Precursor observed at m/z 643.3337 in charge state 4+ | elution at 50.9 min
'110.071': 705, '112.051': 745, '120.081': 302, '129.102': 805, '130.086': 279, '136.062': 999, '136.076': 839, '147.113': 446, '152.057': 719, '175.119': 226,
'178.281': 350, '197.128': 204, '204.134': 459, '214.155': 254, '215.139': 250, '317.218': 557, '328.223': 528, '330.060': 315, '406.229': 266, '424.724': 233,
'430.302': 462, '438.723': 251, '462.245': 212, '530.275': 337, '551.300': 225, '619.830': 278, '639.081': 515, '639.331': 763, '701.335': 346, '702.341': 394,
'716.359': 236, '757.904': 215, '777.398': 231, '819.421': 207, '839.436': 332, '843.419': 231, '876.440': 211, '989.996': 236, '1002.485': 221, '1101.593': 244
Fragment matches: {"110.071": "H immonium", "129.102": "y1-H2O+", "130.086": "y1-NH3+", "136.076": "Y immonium", "147.113": "y1+", "214.155": "a2+", "406.229": "y4+", "438.723": "b7-NH3++", "462.245": "b4-H2O+", "551.300": "y11++", "619.830": "y12++", "639.081": "precursor-NH3++++", "639.331": "precursor-NH3++++ M+1", "757.904": "y14++", "819.421": "y8+", "839.436": "y15++", "1101.593": "y11+"}
Potential peptides:
1) QLTHIYHYYIHGPKGNEISTAK 90%
PTMs: none
Formula: C118H176N32O33
Error: -0.8 ppm
Bonds covered: 7 of 21
Protein: Structural maintenance of chromosomes flexible hinge domain-containing protein 1 (Smchd1, Q6P5D8)
Residues: 345-366
Observed mass: 2569.306 Da
Order taken from the database: Q1-H7, Y9-I10, G12-K14, G15-I18, S19-A21

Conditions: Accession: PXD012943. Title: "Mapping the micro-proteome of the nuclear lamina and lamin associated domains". The sample derives from Mus musculus. Nuclei isolated, lysed in urea, trypsin digested, biotinylated peptides enriched with anti-biotin antibody (BioSITe), C18 desalted; nanoLC-MS/MS on Orbitrap Fusion Lumos, 95 min gradient, HCD. Protease: trypsin. Method used for fragmentation: HCD.